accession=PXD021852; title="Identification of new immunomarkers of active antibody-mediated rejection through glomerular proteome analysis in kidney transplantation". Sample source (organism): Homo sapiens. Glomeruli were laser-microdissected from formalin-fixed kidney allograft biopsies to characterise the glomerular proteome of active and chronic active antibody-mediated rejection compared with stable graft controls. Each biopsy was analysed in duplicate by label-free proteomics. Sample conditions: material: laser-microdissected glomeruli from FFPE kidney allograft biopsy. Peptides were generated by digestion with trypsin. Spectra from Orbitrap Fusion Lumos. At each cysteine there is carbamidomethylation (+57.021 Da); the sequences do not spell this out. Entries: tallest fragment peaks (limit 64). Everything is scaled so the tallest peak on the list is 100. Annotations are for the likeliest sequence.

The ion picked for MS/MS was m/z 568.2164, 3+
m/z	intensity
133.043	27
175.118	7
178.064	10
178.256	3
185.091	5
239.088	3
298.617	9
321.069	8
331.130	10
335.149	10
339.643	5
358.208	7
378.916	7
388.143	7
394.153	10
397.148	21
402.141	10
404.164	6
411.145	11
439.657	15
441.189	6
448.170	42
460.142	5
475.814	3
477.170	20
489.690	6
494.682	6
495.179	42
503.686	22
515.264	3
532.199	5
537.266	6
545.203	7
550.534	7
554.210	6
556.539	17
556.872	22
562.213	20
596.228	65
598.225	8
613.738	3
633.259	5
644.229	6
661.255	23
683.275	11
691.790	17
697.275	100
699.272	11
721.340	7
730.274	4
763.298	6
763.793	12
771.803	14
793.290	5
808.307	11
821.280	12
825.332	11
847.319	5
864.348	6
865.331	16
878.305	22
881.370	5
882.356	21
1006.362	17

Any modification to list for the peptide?
No, none to report.

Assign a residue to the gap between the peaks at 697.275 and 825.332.
Spacing 128.057 -> glutamine (Q), residue mass 128.059.

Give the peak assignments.
a1 (133.043); y1 (175.118); PS internal (185.091); b3²⁺ (239.088); y4²⁺ (298.617); b2 (321.069); b5²⁺ (331.130); y2 (335.149); b6-H2O²⁺ (402.141); y6-H2O²⁺ (404.164); b6²⁺ (411.145); b7²⁺ (439.657); b3-NH3 (460.142); b3 (477.170); b8-H2O²⁺ (494.682); y3 (495.179); b8²⁺ (503.686); b9-H2O²⁺ (545.203); b9²⁺ (554.210); precursor-H2O³⁺ (562.213); y4 (596.228); y10²⁺ (613.738); a5 (633.259); b5-NH3 (644.229); b5 (661.255); y11-NH3²⁺ (683.275); y11²⁺ (691.790); y5 (697.275); y12-NH3²⁺ (763.298); y12²⁺ (771.803); a6 (793.290); y6-NH3 (808.307); b6 (821.280); y6 (825.332); y7-H2O (864.348); y7-NH3 (865.331); b7 (878.305); y7 (882.356); b8 (1006.362)

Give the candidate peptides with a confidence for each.
1. CCRPSCGQTTCCR: almost certain

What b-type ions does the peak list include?
b2, b3, b5, b6, b7, b8 and b9.

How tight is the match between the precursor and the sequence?
The error is +0.7 ppm relative to the theoretical m/z of 568.2160.

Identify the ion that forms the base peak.
Peak at m/z 697.275, assigned y5: the last 5 residues (TTCCR), charge 1+.

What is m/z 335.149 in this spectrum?
Peak m/z 335.149 -> y2: the last 2 residues (CR), charge 1+.